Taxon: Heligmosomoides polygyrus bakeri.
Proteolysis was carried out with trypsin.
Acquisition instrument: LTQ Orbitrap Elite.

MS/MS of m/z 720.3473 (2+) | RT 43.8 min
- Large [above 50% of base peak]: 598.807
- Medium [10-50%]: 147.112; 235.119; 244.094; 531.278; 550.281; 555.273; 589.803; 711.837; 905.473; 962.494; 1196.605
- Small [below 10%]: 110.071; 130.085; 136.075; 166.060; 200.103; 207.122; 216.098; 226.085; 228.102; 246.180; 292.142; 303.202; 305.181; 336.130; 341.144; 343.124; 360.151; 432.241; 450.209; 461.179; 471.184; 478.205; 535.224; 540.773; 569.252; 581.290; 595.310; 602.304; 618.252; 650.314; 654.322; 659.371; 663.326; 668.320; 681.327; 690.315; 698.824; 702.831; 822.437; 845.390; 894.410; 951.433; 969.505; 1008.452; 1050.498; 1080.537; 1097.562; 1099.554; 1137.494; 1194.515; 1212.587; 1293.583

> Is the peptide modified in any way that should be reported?
No reportable modification.

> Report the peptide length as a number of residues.
Its length is 13 residues.

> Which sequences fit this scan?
{"NEPHGPNVYEGVK": 0.99}

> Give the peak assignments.
* 110.07 = H immonium
* 130.09 = y1-NH3
* 136.08 = Y immonium
* 147.11 = y1
* 207.12 = internal PH-CO
* 216.10 = a2
* 226.09 = b2-H2O
* 235.12 = internal PH
* 244.09 = b2
* 246.18 = y2
* 292.14 = internal PHG
* 303.20 = y3
* 341.14 = b3
* 432.24 = y4
* 450.21 = a4
* 461.18 = b4-NH3
* 478.21 = b4
* 535.22 = b5
* 550.28 = y10^2+
* 569.25 = b10^2+
* 589.80 = y11-H2O^2+
* 595.31 = y5
* 598.81 = y11^2+
* 602.30 = internal PHGPNV
* 654.32 = y12-H2O^2+
* 663.33 = y12^2+
* 711.84 = p-NH3^2+
* 845.39 = b8
* 905.47 = y8
* 962.49 = y9
* 1008.45 = b9
* 1099.55 = y10
* 1137.49 = b10
* 1194.52 = b11
* 1196.61 = y11
* 1293.58 = b12